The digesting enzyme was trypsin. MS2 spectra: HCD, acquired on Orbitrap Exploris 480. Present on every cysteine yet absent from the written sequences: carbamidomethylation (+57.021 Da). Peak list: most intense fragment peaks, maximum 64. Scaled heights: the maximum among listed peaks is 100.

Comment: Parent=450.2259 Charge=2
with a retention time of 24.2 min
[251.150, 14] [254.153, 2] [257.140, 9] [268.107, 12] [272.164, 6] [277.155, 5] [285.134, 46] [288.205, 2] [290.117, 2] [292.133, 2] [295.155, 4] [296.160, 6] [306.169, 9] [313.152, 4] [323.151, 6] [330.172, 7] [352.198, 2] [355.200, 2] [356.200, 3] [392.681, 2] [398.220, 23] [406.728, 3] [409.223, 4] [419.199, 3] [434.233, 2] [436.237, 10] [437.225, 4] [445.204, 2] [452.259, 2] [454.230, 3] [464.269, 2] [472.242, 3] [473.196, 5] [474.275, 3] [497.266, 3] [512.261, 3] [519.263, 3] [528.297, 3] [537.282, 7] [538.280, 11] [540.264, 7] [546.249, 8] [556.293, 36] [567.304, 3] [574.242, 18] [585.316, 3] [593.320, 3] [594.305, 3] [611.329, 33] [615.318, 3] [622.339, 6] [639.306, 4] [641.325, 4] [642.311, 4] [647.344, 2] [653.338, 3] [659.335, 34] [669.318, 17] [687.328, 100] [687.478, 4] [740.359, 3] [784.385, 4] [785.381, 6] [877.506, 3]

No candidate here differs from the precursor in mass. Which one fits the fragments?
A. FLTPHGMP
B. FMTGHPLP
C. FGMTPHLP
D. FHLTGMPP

D = FHLTGMPP. Tally of matched b and y ions: 2 for A, 2 for B, 1 for C and 6 for D.

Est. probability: 95%
Peak identities: 251.150 int HL; 257.140 a(2); 285.134 b(2); 290.117 int TGM; 352.198 int HLT; 398.220 b(3); 409.223 int HLTG; 528.297 a(5); 538.280 b(5)-H2O; 556.293 b(5); 615.318 y(6); 659.335 a(6); 669.318 b(6)-H2O; 687.328 b(6); 784.385 b(7)